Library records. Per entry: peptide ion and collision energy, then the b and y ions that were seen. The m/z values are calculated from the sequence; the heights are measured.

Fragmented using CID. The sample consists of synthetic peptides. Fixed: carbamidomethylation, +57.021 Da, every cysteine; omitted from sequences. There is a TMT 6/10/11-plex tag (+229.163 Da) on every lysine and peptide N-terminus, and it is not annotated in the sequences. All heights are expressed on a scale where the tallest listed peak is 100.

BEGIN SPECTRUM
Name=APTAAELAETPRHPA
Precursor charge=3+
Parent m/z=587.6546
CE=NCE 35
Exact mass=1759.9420
187.108 9.3 = y2
289.164 2.1 = y5(2+)
301.207 3.1 = b1
324.167 1.0 = y3
339.688 4.1 = y6(2+)
398.260 3.1 = b2
404.209 4.1 = y7(2+)
439.728 5.2 = y8(2+)
480.268 8.2 = y4
496.270 14.4 = y9(2+)
499.308 8.2 = b3
560.791 27.8 = y10(2+)
570.345 51.6 = b4
577.320 40.2 = y5
596.309 3.1 = y11(2+)
631.828 4.1 = y12(2+)
641.382 13.4 = b5
678.368 17.5 = y6
682.352 3.1 = y13(2+)
719.399 24.7 = b12(2+)
730.878 26.8 = y14(2+)
770.425 41.2 = b6
787.928 100.0 = b13(2+)
807.411 19.6 = y7
878.448 12.4 = y8
883.509 6.2 = b7
954.546 5.2 = b8
991.532 2.1 = y9
1083.588 2.1 = b9
END SPECTRUM

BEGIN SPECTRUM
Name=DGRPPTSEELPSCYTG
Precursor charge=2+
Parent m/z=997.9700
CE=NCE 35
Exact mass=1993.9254
345.197 36.5 = b1
402.219 5.8 = b2
500.181 3.8 = y4
535.277 7.7 = b8(2+)
558.320 25.0 = b3
587.213 5.8 = y5
599.799 30.8 = b9(2+)
655.372 3.8 = b4
656.341 26.9 = b10(2+)
684.266 40.4 = y6
704.867 19.2 = b11(2+)
748.383 15.4 = b12(2+)
752.425 5.8 = b5
797.350 17.3 = y7
825.875 15.4 = y15(2+)
828.398 67.3 = b13(2+)
853.473 7.7 = b6
909.930 73.1 = b14(2+)
926.392 5.8 = y8
940.505 7.7 = b7
960.454 53.9 = b15(2+)
1055.435 1.9 = y9
1069.548 13.5 = b8
1198.590 55.8 = b9
1311.674 100.0 = b10
1437.620 23.1 = y13
1495.759 3.8 = b12
1650.743 44.2 = y15
END SPECTRUM

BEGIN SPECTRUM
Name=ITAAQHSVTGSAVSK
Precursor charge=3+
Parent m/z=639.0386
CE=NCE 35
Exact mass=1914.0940
343.254 5.9 = b1
376.276 44.1 = y1
426.250 32.3 = b6(2+)
439.761 2.9 = y7(2+)
444.302 4.4 = b2
463.308 100.0 = y2
469.766 73.5 = b7(2+)
489.295 7.4 = y8(2+)
515.339 5.9 = b3
519.301 41.2 = b8(2+)
532.811 4.4 = y9(2+)
562.376 95.6 = y3
569.825 55.9 = b9(2+)
586.376 11.8 = b4
598.335 42.7 = b10(2+)
601.341 14.7 = y10(2+)
641.851 2.9 = b11(2+)
665.370 2.9 = y11(2+)
677.370 77.9 = b12(2+)
700.888 2.9 = y12(2+)
714.435 39.7 = b5
720.445 30.9 = y5
726.904 80.9 = b13(2+)
736.407 2.9 = y13(2+)
770.420 55.9 = b14(2+)
777.467 57.4 = y6
786.931 5.9 = y14(2+)
851.494 10.3 = b6
878.514 91.2 = y7
938.526 2.9 = b7
977.583 20.6 = y8
1037.594 2.9 = b8
1064.615 13.2 = y9
END SPECTRUM

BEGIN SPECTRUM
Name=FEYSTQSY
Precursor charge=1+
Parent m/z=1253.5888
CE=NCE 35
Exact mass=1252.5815
377.239 7.0 = b1
506.281 43.0 = b2
669.345 46.0 = b3
756.377 41.0 = b4
857.424 37.0 = b5
985.483 100.0 = b6
1072.515 75.0 = b7
END SPECTRUM

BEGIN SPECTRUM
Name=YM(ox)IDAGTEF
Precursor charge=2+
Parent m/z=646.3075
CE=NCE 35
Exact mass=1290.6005
295.129 25.0 = y2
393.234 8.3 = b1
396.177 8.3 = y3
453.198 33.3 = y4
524.235 41.7 = y5
540.269 33.3 = b2
639.262 16.7 = y6
653.353 25.0 = b3
768.380 41.7 = b4
839.417 50.0 = b5
896.439 50.0 = b6
899.382 8.3 = y8
997.486 100.0 = b7
1126.529 41.7 = b8
END SPECTRUM

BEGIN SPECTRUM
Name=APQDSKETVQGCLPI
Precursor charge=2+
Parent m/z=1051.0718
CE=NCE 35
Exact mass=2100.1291
301.207 1.0 = b1
607.843 3.0 = b7(2+)
641.346 23.0 = b4
658.367 3.0 = b8(2+)
687.349 1.0 = y6
707.901 6.0 = b9(2+)
771.930 18.0 = b10(2+)
786.418 2.0 = y7
800.441 6.0 = b11(2+)
880.456 57.0 = b12(2+)
900.972 2.0 = y14(2+)
936.998 100.0 = b13(2+)
985.524 5.0 = b14(2+)
1085.635 2.0 = b6
1214.678 3.0 = b7
1315.726 1.0 = b8
1414.794 5.0 = b9
1460.798 12.0 = y11
1542.853 2.0 = b10
1800.936 3.0 = y14
1872.989 2.0 = b13
END SPECTRUM